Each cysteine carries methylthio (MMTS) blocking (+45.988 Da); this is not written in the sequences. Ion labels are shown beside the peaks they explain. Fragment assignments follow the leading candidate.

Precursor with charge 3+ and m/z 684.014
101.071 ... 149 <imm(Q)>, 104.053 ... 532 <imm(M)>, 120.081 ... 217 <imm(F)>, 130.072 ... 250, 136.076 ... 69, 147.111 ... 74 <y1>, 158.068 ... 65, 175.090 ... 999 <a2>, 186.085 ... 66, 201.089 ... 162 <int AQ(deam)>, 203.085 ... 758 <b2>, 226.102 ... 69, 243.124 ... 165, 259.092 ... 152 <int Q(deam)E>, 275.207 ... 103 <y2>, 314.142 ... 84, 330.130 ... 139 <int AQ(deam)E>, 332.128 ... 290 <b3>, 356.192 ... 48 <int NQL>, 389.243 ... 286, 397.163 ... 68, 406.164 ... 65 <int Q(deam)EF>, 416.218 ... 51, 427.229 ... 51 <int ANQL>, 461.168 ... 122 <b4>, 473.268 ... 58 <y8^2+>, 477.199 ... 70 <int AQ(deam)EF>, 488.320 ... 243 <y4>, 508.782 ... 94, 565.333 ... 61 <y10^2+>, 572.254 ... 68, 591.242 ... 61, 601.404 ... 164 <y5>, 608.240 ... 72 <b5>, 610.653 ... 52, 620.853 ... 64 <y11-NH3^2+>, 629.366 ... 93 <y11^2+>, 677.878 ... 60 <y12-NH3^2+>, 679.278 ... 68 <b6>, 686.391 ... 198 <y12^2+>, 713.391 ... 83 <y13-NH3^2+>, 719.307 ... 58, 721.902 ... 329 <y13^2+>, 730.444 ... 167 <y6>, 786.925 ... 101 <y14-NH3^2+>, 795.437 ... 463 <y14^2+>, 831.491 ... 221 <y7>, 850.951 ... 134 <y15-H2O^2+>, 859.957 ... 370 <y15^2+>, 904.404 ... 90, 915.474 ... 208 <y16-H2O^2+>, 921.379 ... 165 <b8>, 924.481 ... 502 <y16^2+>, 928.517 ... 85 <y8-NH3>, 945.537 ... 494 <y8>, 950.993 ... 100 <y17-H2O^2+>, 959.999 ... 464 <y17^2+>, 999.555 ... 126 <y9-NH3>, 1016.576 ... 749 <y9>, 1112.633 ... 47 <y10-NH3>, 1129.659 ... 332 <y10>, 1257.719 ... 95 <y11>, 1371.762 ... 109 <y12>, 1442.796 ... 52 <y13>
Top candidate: MAQ(deam)EFANQLANTEIVNKK (prob. 0.99)
Mods: deamidation on Q3; Elemental formula: C88H144N24O30S; Theoretical neutral mass: 2049.0201 Da; Intensity explained: 87%; Bonds covered: 16 of 17; Protein: Uncharacterized protein (PSON_ATCC_30995.1.T0880154, A0A8S1PVU4)

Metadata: In terms of species, the sample is from Paramecium triaurelia. Sample details: strain: 51; material: whole cells; time: about 1.5 h before onset of autogamy; extract: anti-FLAG immunoprecipitation. The peptides result from digestion with trypsin. Instrument for these spectra: LTQ Orbitrap Elite.